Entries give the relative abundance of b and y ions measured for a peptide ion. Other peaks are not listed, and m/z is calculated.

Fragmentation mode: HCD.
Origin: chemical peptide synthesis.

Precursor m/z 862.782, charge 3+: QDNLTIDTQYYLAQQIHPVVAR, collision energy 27
951.50, 100.0 <y_16(2+)>
1058.56, 95.2 <y_18(2+)>
541.35, 80.9 <y_5>
1008.04, 75.0 <y_17(2+)>
678.40, 49.3 <y_6>
893.98, 40.6 <y_15(2+)>
358.14, 37.4 <b_3>
244.09, 28.8 <b_2>
1118.64, 28.4 <y_10>
471.22, 24.5 <b_4>
779.43, 23.8 <y_13(2+)>
1047.61, 22.8 <y_9>
791.49, 20.5 <y_7>
919.55, 18.9 <y_8>
697.90, 18.7 <y_12(2+)>
843.46, 15.3 <y_14(2+)>
246.16, 15.2 <y_2>
616.37, 14.2 <y_11(2+)>
1115.10, 14.2 <y_19(2+)>
1172.13, 14.0 <y_20(2+)>
559.83, 13.6 <y_10(2+)>
1231.73, 13.4 <y_11>
175.12, 10.3 <y_1>
1394.79, 10.1 <y_12>
345.22, 9.4 <y_3>
339.71, 8.8 <y_6(2+)>
524.31, 8.6 <y_9(2+)>
572.27, 8.4 <b_5>
1229.64, 8.1 <y_21(2+)>
1557.85, 5.3 <y_13>
800.38, 4.7 <b_7>
396.25, 3.1 <y_7(2+)>
460.28, 2.9 <y_8(2+)>
1192.55, 2.6 <b_10>

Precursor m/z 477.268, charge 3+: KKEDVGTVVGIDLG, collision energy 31
621.34, 100.0 <b_12(2+)>
507.28, 71.8 <b_10(2+)>
857.47, 51.8 <b_8>
189.12, 38.5 <y_2>
429.24, 30.1 <b_8(2+)>
1013.56, 25.9 <b_10>
956.54, 23.6 <b_9>
478.77, 21.1 <b_9(2+)>
129.10, 20.7 <b_2(2+)>
563.83, 16.7 <b_11(2+)>
758.40, 16.3 <b_7>
600.34, 13.6 <b_5>
501.27, 9.2 <b_4>
657.36, 6.7 <b_6>
379.71, 6.5 <b_7(2+)>
304.15, 2.3 <y_3>
257.20, 2.1 <b_2>

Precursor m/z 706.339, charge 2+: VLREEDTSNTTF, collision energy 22
267.13, 100.0 <y_2>
1145.54, 98.7 <b_10>
573.28, 70.1 <b_10(2+)>
1044.50, 47.3 <b_9>
623.80, 37.9 <b_11(2+)>
930.45, 23.9 <b_8>
843.42, 21.8 <b_7>
166.09, 19.0 <y_1>
368.18, 16.8 <y_3>
742.37, 15.4 <b_6>
1246.59, 14.7 <b_11>
522.75, 11.4 <b_9(2+)>
627.35, 9.7 <b_5>
569.26, 7.0 <y_5>
369.26, 6.2 <b_3>
1199.52, 5.7 <y_10>
482.22, 5.4 <y_4>
670.30, 4.9 <y_6>
785.33, 3.3 <y_7>
213.16, 3.3 <b_2>
1043.42, 2.3 <y_9>
498.30, 2.0 <b_4>

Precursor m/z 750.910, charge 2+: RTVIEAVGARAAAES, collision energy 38
698.39, 100.0 <b_14(2+)>
902.47, 94.0 <y_10>
769.46, 81.4 <b_7>
1031.51, 62.0 <y_11>
670.39, 55.4 <b_6>
527.31, 51.1 <b_10(2+)>
732.36, 47.3 <y_8>
599.35, 45.7 <b_5>
826.48, 45.7 <b_8>
1144.60, 45.1 <y_12>
1243.66, 44.3 <y_13>
897.52, 42.7 <b_9>
633.87, 41.1 <b_13(2+)>
1344.71, 35.6 <y_14>
831.43, 28.8 <y_9>
106.05, 25.6 <y_1>
357.22, 20.7 <b_3>
258.16, 16.7 <b_2>

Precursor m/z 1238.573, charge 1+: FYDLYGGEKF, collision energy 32
426.17, 100.0 <b_3>
537.27, 43.0 <y_5>
700.33, 35.7 <y_6>
813.41, 27.6 <y_7>
294.18, 22.8 <y_2>
539.25, 19.6 <b_4>
311.14, 15.0 <b_2>
928.44, 14.8 <y_8>
480.25, 11.9 <y_4>
1091.50, 10.5 <y_9>